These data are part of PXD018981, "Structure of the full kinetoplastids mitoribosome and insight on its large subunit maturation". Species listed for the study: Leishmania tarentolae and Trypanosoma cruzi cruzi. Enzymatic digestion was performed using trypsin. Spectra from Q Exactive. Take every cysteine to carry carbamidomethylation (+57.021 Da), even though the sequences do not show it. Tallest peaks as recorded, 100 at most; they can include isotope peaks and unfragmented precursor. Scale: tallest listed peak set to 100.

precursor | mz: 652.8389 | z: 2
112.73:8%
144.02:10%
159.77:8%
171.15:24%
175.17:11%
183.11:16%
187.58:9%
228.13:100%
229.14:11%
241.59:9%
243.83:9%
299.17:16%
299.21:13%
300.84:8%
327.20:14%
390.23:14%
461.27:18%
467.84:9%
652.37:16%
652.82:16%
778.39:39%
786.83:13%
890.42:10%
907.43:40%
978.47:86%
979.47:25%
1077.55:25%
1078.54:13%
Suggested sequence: GAVVAETSEASGVK, probability 90%
Modifications: none
Chemical formula: C54H93N15O22
Mass error: +1.0 ppm
Bonds covered: 6 of 13
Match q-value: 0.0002
Measured neutral mass: 1303.663 Da
Ion assignments: 228.13 b3; 229.14 b3+i; 299.21 a4; 327.20 b4; 390.23 y4; 461.27 y5; 778.39 y8; 907.43 y9; 978.47 y10; 1077.55 y11